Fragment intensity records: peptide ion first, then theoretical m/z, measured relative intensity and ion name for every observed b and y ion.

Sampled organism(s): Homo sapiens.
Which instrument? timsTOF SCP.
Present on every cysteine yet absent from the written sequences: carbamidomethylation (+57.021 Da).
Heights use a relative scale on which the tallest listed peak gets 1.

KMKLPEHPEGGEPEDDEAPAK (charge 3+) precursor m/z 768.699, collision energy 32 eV
m/z 260.143, relInt 1.000, ann b2+ | m/z 432.742, relInt 0.730, ann b7++ | m/z 501.322, relInt 0.496, ann b4+ | m/z 515.282, relInt 0.467, ann y5+ | m/z 720.810, relInt 0.788, ann y14++ | m/z 864.476, relInt 0.285, ann b7+ | m/z 959.928, relInt 0.394, ann b17++ | m/z 995.447, relInt 0.971, ann b18++
m/z 1022.977, relInt 0.453, ann y19++

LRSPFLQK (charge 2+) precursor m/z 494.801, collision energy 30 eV
m/z 270.192, relInt 0.265, ann b2+ | m/z 275.171, relInt 0.305, ann y2+ | m/z 357.224, relInt 0.541, ann b3+ | m/z 388.255, relInt 0.338, ann y3+ | m/z 454.277, relInt 0.232, ann b4+ | m/z 535.324, relInt 0.184, ann y4+ | m/z 601.346, relInt 1.000, ann b5+ | m/z 632.377, relInt 0.136, ann y5+
m/z 714.430, relInt 0.412, ann b6+ | m/z 719.409, relInt 0.151, ann y6+ | m/z 842.488, relInt 0.551, ann b7+

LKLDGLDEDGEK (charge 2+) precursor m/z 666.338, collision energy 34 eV
m/z 242.186, relInt 1.000, ann b2+ | m/z 333.177, relInt 0.595, ann y3+ | m/z 355.270, relInt 0.926, ann b3+ | m/z 448.204, relInt 0.438, ann y4+ | m/z 470.297, relInt 0.595, ann b4+ | m/z 577.246, relInt 0.471, ann y5+ | m/z 640.403, relInt 0.760, ann b6+ | m/z 692.273, relInt 0.859, ann y6+
m/z 755.430, relInt 0.661, ann b7+ | m/z 805.357, relInt 0.752, ann y7+ | m/z 862.379, relInt 0.802, ann y8+ | m/z 884.472, relInt 0.264, ann b8+ | m/z 977.406, relInt 0.793, ann y9+ | m/z 1090.490, relInt 0.934, ann y10+ | m/z 1218.585, relInt 0.967, ann y11+

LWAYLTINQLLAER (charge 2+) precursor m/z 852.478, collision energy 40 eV
m/z 300.171, relInt 0.778, ann b2+ | m/z 304.162, relInt 0.654, ann y2+ | m/z 371.208, relInt 0.915, ann b3+ | m/z 375.199, relInt 0.699, ann y3+ | m/z 488.283, relInt 0.654, ann y4+ | m/z 534.271, relInt 0.346, ann b4+ | m/z 601.367, relInt 0.523, ann y5+ | m/z 647.355, relInt 0.229, ann b5+
m/z 729.425, relInt 0.634, ann y6+ | m/z 748.403, relInt 0.281, ann b6+ | m/z 843.468, relInt 1.000, ann y7+ | m/z 861.487, relInt 0.301, ann b7+ | m/z 956.552, relInt 0.288, ann y8+ | m/z 1057.600, relInt 0.150, ann y9+ | m/z 1170.684, relInt 0.451, ann y10+ | m/z 1333.747, relInt 0.359, ann y11+

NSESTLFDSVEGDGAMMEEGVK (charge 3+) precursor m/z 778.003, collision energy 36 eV
m/z 246.181, relInt 0.776, ann y2+ | m/z 331.125, relInt 0.581, ann b3+ | m/z 418.157, relInt 0.552, ann b4+ | m/z 432.245, relInt 0.706, ann y4+ | m/z 519.205, relInt 0.769, ann b5+ | m/z 561.288, relInt 0.797, ann y5+ | m/z 626.763, relInt 0.636, ann y12++ | m/z 632.289, relInt 0.644, ann b6+
m/z 676.297, relInt 1.000, ann y13++ | m/z 692.328, relInt 0.545, ann y6+ | m/z 779.357, relInt 0.804, ann b7+ | m/z 823.369, relInt 0.741, ann y7+ | m/z 894.384, relInt 0.455, ann b8+ | m/z 894.406, relInt 0.378, ann y8+ | m/z 981.416, relInt 0.392, ann b9+ | m/z 1066.454, relInt 0.503, ann y10+
m/z 1123.476, relInt 0.552, ann y11+ | m/z 1252.518, relInt 0.392, ann y12+

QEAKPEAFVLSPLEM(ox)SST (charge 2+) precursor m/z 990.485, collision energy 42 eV
m/z 457.241, relInt 0.534, ann b4+ | m/z 754.373, relInt 0.595, ann b7+ | m/z 780.344, relInt 0.284, ann y7+ | m/z 867.376, relInt 1.000, ann y8+ | m/z 1079.529, relInt 0.169, ann y10+

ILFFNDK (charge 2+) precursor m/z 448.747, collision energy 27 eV
m/z 262.140, relInt 0.247, ann y2+ | m/z 376.183, relInt 0.502, ann y3+ | m/z 523.251, relInt 0.694, ann y4+ | m/z 670.320, relInt 0.917, ann y5+ | m/z 750.382, relInt 0.463, ann b6+ | m/z 783.404, relInt 1.000, ann y6+

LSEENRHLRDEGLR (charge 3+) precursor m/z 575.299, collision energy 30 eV
m/z 288.203, relInt 0.383, ann y2+ | m/z 330.166, relInt 0.417, ann b3+ | m/z 345.224, relInt 0.187, ann y3+ | m/z 373.201, relInt 0.504, ann y6++ | m/z 429.743, relInt 0.587, ann y7++ | m/z 433.709, relInt 0.535, ann b7++ | m/z 459.209, relInt 0.530, ann b4+ | m/z 474.267, relInt 1.000, ann y4+
m/z 498.273, relInt 0.800, ann y8++ | m/z 568.302, relInt 0.413, ann b9++ | m/z 589.294, relInt 0.391, ann y5+ | m/z 625.815, relInt 0.765, ann b10++ | m/z 633.345, relInt 0.400, ann y10++ | m/z 690.337, relInt 0.848, ann b11++ | m/z 697.866, relInt 0.091, ann y11++ | m/z 718.847, relInt 0.043, ann b12++
m/z 729.353, relInt 0.291, ann b6+ | m/z 762.387, relInt 0.326, ann y12++ | m/z 775.390, relInt 0.413, ann b13++ | m/z 805.903, relInt 0.370, ann y13++ | m/z 866.411, relInt 0.091, ann b7+ | m/z 979.496, relInt 0.330, ann b8+ | m/z 995.538, relInt 0.270, ann y8+

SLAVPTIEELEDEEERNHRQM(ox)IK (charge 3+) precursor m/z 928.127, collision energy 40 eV
m/z 272.160, relInt 0.506, ann b3+ | m/z 371.229, relInt 0.803, ann b4+ | m/z 682.413, relInt 0.062, ann b7+ | m/z 921.942, relInt 0.522, ann y14++ | m/z 1050.984, relInt 0.629, ann y16++ | m/z 1107.526, relInt 0.141, ann y17++ | m/z 1158.050, relInt 0.444, ann y18++ | m/z 1206.577, relInt 1.000, ann y19++

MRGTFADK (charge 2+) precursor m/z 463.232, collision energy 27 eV
m/z 262.140, relInt 0.623, ann y2+ | m/z 446.218, relInt 0.949, ann b4+ | m/z 581.293, relInt 0.816, ann y5+ | m/z 593.286, relInt 0.377, ann b5+ | m/z 664.324, relInt 1.000, ann b6+ | m/z 779.350, relInt 0.704, ann b7+